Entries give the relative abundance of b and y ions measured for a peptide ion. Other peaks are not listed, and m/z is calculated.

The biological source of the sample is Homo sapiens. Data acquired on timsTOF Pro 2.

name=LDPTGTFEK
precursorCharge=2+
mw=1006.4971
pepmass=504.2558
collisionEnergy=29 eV
mz | Relative | label
---: | ---: | ---:
276.16 | 37 | y2
423.22 | 55 | y3
484.24 | 24 | b5
524.27 | 95 | y4
581.29 | 97 | y5
682.34 | 95 | y6
779.39 | 100 | y7
894.42 | 52 | y8

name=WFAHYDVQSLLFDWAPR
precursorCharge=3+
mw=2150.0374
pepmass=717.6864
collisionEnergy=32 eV
mz | Relative | label
---: | ---: | ---:
272.17 | 12 | y2
334.15 | 9 | b2
343.21 | 11 | y3
405.19 | 5 | b3
410.67 | 13 | b6(2+)
452.74 | 22 | y7(2+)
460.21 | 15 | b7(2+)
509.28 | 9 | y8(2+)
524.24 | 10 | b8(2+)
529.29 | 39 | y4
542.25 | 18 | b4
567.75 | 12 | b9(2+)
624.30 | 36 | b10(2+)
644.32 | 57 | y5
680.84 | 13 | b11(2+)
705.31 | 9 | b5
791.38 | 100 | y6
820.34 | 17 | b6
873.93 | 6 | y14(2+)
904.47 | 21 | y7
909.45 | 13 | y15(2+)
919.41 | 26 | b7
982.99 | 10 | y16(2+)
1017.55 | 16 | y8
1047.47 | 9 | b8
1104.58 | 20 | y9
1134.50 | 13 | b9
1232.64 | 6 | y10
1247.58 | 3 | b10
1360.67 | 8 | b11

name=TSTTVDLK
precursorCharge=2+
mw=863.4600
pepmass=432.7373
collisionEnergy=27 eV
mz | Relative | label
---: | ---: | ---:
260.20 | 36 | y2
290.13 | 4 | b3
375.22 | 40 | y3
391.18 | 8 | b4
474.29 | 47 | y4
490.25 | 2 | b5
575.34 | 73 | y5
605.28 | 6 | b6
676.39 | 100 | y6
763.42 | 52 | y7

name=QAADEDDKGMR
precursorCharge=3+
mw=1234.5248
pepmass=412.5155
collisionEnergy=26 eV
mz | Relative | label
---: | ---: | ---:
271.14 | 22 | b3
303.66 | 49 | y5(2+)
361.17 | 41 | y6(2+)
363.18 | 94 | y3
425.69 | 45 | y7(2+)
465.69 | 55 | b9(2+)
483.20 | 100 | y8(2+)
491.28 | 75 | y4
518.72 | 66 | y9(2+)
554.24 | 47 | y10(2+)
606.30 | 44 | y5
721.33 | 60 | y6
850.37 | 60 | y7
965.40 | 36 | y8

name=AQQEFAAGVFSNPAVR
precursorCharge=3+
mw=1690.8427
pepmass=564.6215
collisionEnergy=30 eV
mz | Relative | label
---: | ---: | ---:
328.16 | 47 | b3
345.22 | 53 | y3
395.71 | 38 | y7(2+)
442.28 | 100 | y4
457.20 | 11 | b4
556.32 | 55 | y5
604.27 | 38 | b5
643.35 | 97 | y6
675.31 | 53 | b6
790.42 | 96 | y7
803.37 | 36 | b8
889.49 | 20 | y8
902.44 | 31 | b9
946.51 | 24 | y9
1017.55 | 25 | y10
1088.58 | 10 | y11

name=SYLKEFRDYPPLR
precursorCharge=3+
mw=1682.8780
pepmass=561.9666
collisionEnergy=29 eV
mz | Relative | label
---: | ---: | ---:
251.10 | 26 | b2
385.26 | 18 | y3
462.75 | 15 | b7(2+)
482.31 | 52 | y4
492.28 | 22 | b4
532.29 | 33 | y8(2+)
596.81 | 49 | y9(2+)
601.80 | 19 | b9(2+)
621.32 | 10 | b5
645.37 | 45 | y5
660.86 | 97 | y10(2+)
698.85 | 28 | b11(2+)
717.40 | 100 | y11(2+)
755.39 | 32 | b12(2+)
760.40 | 21 | y6
798.93 | 26 | y12(2+)

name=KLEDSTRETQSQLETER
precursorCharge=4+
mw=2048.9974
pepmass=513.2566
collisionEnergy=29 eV
mz | Relative | label
---: | ---: | ---:
405.21 | 68 | y3
415.72 | 39 | b7(2+)
480.24 | 38 | b8(2+)
486.26 | 23 | b4
530.77 | 51 | b9(2+)
534.25 | 100 | y4
573.29 | 47 | b5
594.80 | 46 | b10(2+)
638.31 | 69 | b11(2+)
647.34 | 74 | y5
702.34 | 29 | b12(2+)
775.39 | 30 | y6
862.43 | 40 | y7
904.92 | 20 | y15(2+)
938.45 | 20 | b16(2+)

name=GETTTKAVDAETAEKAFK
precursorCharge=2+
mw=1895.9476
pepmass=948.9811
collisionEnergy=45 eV
mz | Relative | label
---: | ---: | ---:
288.12 | 44 | b3
294.18 | 46 | y2
365.22 | 54 | y3
389.17 | 50 | b4
490.21 | 39 | b5
493.31 | 58 | y4
618.31 | 58 | b6
622.36 | 100 | y5
689.35 | 83 | b7
693.39 | 23 | y6
788.41 | 64 | b8
794.44 | 53 | y7
903.44 | 55 | b9
923.48 | 36 | y8
974.48 | 23 | b10
994.52 | 72 | y9
1103.52 | 25 | b11
1109.55 | 58 | y10
1208.62 | 49 | y11
1275.61 | 39 | b13
1279.65 | 36 | y12
1404.65 | 83 | b14
1407.75 | 16 | y13
1532.74 | 39 | b15

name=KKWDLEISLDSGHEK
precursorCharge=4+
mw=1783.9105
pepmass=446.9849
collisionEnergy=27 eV
mz | Relative | label
---: | ---: | ---:
257.20 | 9 | b2
276.16 | 13 | y2
279.14 | 13 | y5(2+)
336.20 | 17 | b5(2+)
336.65 | 15 | y6(2+)
393.19 | 13 | y7(2+)
400.72 | 15 | b6(2+)
413.21 | 20 | y3
436.71 | 37 | y8(2+)
443.28 | 16 | b3
457.26 | 10 | b7(2+)
470.24 | 30 | y4
493.25 | 15 | y9(2+)
500.78 | 11 | b8(2+)
557.27 | 59 | y5
558.30 | 30 | b4
671.39 | 26 | b5
672.29 | 100 | y6
755.39 | 11 | b13(2+)
785.38 | 59 | y7
800.43 | 32 | b6
872.41 | 56 | y8
913.51 | 9 | b7
985.49 | 15 | y9
1000.55 | 7 | b8

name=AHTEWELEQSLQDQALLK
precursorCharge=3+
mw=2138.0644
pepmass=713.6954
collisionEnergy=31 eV
mz | Relative | label
---: | ---: | ---:
260.20 | 48 | y2
373.28 | 38 | y3
377.66 | 42 | b6(2+)
434.20 | 64 | b7(2+)
439.19 | 63 | b4
444.32 | 53 | y4
464.78 | 38 | y8(2+)
498.72 | 49 | b8(2+)
508.29 | 29 | y9(2+)
562.75 | 44 | b9(2+)
572.32 | 43 | y10(2+)
572.38 | 29 | y5
606.27 | 70 | b10(2+)
625.27 | 5 | b5
687.40 | 70 | y6
693.39 | 61 | y12(2+)
754.32 | 100 | b6
815.46 | 91 | y7
848.38 | 25 | b14(2+)
850.95 | 59 | y14(2+)
867.40 | 77 | b7
883.90 | 33 | b15(2+)
928.55 | 40 | y8
940.44 | 72 | b16(2+)
996.44 | 44 | b8
1015.58 | 36 | y9
1124.50 | 26 | b9
1143.64 | 30 | y10
1211.53 | 16 | b10

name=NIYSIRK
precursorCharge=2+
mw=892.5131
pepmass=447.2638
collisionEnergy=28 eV
mz | Relative | label
---: | ---: | ---:
228.13 | 11 | b2
303.21 | 11 | y2
391.20 | 7 | b3
416.30 | 8 | y3
503.33 | 48 | y4
666.39 | 100 | y5
779.48 | 6 | y6

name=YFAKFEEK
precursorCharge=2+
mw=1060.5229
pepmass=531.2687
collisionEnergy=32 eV
mz | Relative | label
---: | ---: | ---:
276.16 | 99 | y2
405.20 | 100 | y3
552.27 | 88 | y4
657.34 | 38 | b5
680.36 | 82 | y5
751.40 | 89 | y6
898.47 | 100 | y7
915.42 | 54 | b7